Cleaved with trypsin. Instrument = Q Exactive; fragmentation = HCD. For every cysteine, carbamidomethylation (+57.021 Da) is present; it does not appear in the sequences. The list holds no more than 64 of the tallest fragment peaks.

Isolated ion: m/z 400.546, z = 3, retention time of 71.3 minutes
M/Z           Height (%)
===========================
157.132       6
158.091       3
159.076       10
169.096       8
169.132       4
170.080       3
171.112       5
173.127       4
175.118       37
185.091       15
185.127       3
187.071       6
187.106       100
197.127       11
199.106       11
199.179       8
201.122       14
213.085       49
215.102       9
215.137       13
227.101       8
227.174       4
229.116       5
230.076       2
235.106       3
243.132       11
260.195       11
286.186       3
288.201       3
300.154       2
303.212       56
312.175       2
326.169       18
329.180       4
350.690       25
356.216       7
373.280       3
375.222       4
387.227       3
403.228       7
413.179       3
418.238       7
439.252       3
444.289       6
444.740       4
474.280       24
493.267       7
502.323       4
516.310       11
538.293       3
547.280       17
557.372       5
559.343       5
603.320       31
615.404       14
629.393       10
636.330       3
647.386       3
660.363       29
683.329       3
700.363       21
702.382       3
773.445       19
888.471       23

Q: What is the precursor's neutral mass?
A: Result 1198.616 Da; calc: (m/z − 1.00728) × 3.

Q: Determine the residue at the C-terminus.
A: Arginine (R).

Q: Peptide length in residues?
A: 10 residues.

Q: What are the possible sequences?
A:
  DVPDILEDKR (prob. 0.99)

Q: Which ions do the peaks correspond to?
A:
187.106: a2+
303.212: y2+
213.085: int(PD)
175.118: y1+
660.363: y5+
888.471: y7+
773.445: y6+
326.169: int(PDI)
547.280: y4+
185.091: int(PD-CO)
201.122: int(DI-CO)
215.137: int(LE-CO)
197.127: int(VP)
243.132: int(LE)
215.102: b2+
199.179: int(IL-CO)
356.216: int(ILE)
418.238: y3+
493.267: y8++
229.116: int(DI)
329.180: y8+++
227.174: int(IL)
169.132: int(VP-CO)
444.740: y7++
439.252: int(PDIL)
158.091: y1-NH3+
286.186: y2-NH3+
387.227: y6++